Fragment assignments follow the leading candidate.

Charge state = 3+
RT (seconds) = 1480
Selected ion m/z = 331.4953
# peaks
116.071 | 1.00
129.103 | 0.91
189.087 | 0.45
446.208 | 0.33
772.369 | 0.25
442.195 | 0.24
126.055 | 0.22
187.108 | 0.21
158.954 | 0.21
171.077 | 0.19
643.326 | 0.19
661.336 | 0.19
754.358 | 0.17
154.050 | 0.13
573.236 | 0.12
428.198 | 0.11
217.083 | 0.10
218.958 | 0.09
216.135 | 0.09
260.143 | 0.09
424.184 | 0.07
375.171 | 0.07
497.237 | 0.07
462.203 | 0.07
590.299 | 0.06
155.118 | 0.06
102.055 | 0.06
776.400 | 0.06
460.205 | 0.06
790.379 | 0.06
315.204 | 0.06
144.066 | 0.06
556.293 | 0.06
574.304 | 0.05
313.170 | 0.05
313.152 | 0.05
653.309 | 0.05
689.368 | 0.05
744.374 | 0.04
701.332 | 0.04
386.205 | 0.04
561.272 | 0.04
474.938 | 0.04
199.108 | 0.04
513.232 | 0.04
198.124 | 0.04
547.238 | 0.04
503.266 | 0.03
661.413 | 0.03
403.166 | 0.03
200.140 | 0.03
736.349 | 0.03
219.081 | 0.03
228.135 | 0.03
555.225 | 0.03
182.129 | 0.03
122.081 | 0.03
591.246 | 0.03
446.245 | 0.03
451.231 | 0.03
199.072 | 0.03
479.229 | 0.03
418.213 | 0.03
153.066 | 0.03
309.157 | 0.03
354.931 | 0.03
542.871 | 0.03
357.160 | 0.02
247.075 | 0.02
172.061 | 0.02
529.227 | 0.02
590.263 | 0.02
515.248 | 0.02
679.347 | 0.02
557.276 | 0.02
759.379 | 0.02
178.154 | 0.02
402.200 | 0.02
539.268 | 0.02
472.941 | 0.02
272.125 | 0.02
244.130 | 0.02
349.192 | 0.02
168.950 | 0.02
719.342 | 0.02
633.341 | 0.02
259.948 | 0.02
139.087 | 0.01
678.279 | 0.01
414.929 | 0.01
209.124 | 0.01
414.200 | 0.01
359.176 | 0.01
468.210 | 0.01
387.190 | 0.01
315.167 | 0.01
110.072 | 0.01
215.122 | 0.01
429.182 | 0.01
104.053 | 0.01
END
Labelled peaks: 116.071 -> y1; 187.108 -> y2; 315.204 -> y3; 446.245 -> y4; 561.272 -> y5; 689.368 -> y6; 776.400 -> y7; 217.083 -> b2; 547.238 -> b5; 678.279 -> b6; 759.379 -> y7-NH3; 199.072 -> b2-H2O; 414.200 -> b4-H2O; 529.227 -> b5-H2O; 189.087 -> a2; 375.171 -> int. KDM; 446.208 -> int. DMKA; 460.205 -> int. ESKD; 462.203 -> int. SKDM; 503.266 -> int. KDMK; 102.055 -> Imm-E; 104.053 -> Imm-M
Best candidate: SESKDMKAP - confident
Mods: none
Precursor error: -0.4 ppm
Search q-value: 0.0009
Taxon: Homo sapiens

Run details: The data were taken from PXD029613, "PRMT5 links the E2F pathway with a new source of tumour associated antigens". Sample species: Homo sapiens. The peptides were measured without protease digestion. The data come from Orbitrap Fusion Lumos.